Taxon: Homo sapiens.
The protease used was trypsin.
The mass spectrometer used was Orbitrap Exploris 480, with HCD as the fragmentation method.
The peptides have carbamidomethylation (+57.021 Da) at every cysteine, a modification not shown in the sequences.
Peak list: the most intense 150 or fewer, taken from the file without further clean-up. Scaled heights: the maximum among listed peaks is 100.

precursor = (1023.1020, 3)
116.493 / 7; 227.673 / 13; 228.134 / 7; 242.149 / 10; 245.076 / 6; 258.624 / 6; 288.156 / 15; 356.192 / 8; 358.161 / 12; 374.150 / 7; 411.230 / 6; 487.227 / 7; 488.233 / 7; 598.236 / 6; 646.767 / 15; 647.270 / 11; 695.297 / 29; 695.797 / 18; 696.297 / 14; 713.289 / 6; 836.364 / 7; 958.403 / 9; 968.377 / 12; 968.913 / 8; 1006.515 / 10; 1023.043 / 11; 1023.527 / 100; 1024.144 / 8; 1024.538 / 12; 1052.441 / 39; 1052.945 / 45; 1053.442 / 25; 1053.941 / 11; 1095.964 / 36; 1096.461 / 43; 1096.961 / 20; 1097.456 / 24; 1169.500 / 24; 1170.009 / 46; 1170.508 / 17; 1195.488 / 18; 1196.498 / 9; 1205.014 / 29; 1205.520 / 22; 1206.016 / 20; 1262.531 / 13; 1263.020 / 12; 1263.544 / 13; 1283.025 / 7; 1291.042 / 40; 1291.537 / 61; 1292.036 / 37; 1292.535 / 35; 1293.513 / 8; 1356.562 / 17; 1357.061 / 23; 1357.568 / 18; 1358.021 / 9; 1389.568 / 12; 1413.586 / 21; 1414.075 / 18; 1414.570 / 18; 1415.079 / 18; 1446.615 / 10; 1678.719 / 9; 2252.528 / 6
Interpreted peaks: no ion series assigned
Sequence: unidentified